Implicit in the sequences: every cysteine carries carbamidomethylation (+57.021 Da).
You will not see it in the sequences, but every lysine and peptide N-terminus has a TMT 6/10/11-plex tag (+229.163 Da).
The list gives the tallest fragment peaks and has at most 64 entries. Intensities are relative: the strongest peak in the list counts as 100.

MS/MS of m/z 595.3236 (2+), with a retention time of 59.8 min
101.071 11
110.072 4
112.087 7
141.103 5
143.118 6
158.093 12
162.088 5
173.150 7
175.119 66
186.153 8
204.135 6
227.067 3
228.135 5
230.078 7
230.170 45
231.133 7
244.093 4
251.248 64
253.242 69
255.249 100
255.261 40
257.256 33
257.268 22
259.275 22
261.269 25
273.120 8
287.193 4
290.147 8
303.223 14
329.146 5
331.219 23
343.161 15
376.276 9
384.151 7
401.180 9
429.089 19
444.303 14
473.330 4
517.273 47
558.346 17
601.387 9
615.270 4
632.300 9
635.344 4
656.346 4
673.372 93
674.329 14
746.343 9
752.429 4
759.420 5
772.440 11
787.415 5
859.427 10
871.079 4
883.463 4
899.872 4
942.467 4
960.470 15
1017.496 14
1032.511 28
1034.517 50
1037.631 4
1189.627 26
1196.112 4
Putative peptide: TLNDVQDR (0.99)
Mods: only the fixed ones | Formula: C46[13C]4H85N14[15N]O18 | Mass error: +2.1 ppm | Backbone bonds with an ion: 7 of 7 | From protein: RNA helicase (DDX39A, A0A3Q2CL12) | Protein positions: 397-404 | Species: Cyprinodon variegatus | Observed mass: 1188.633 Da | Residues the ladder does not order: none
Assignments:
mz,ion
101.07,imm. Q
112.09,imm. R-NH3
158.09,y1-NH3
175.12,y1
230.17,tag ion
273.12,y2-NH3
290.15,y2
303.22,a1
329.15,int(NDV)
331.22,b1
343.16,int(LND)
401.18,y3-NH3
444.30,b2
517.27,y4
558.35,b3
615.27,y5-NH3
632.30,y5
656.35,b4-NH3
673.37,b4
746.34,y6
772.44,b5
859.43,y7

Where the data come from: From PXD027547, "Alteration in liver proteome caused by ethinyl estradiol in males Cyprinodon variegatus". The sample comes from Cyprinodon variegatus. Recorded for this sample: run type: fraction series; material: liver; sex: male; TMT mix: 5 ethinyl estradiol 100 ng/L pools and 5 solvent control (DMSO) pools; time: 7 days exposure. Protease used: trypsin. Measurements were performed with LTQ Orbitrap Elite as the instrument.